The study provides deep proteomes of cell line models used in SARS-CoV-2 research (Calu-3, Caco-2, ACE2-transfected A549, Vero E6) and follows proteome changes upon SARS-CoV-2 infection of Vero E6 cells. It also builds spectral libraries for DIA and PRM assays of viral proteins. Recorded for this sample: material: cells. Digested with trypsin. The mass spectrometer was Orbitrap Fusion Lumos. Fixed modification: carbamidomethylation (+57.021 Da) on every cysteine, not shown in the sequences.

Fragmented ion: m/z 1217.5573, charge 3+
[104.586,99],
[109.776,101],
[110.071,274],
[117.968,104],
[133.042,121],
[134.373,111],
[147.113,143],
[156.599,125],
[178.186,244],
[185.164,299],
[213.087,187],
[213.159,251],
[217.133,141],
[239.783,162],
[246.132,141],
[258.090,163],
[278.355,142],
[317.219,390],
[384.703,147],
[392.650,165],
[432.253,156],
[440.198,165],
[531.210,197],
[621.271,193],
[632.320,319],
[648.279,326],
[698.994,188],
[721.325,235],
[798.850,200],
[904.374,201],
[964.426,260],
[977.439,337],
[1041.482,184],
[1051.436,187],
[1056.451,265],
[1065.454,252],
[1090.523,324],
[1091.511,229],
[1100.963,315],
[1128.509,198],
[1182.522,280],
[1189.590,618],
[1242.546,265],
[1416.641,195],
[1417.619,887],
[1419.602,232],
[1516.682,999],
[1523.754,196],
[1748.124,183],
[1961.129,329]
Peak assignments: immonium H at 110.071 | y1 at 147.113 | a2 at 217.133 | y3 at 317.219 | y4 at 432.253 | y6 at 632.320 | b18++ at 904.374 | y9 at 977.439 | y10 at 1090.523 | y11 at 1189.590 | b13 at 1242.546
Top candidate: FPTSLGGHGADAMHTDPDYSAAYVVIETDAEDGIK (fairly confident, 90%)
Modified residues: none
Theoretical neutral mass: 3649.6519 Da
Precursor error: -0.5 ppm
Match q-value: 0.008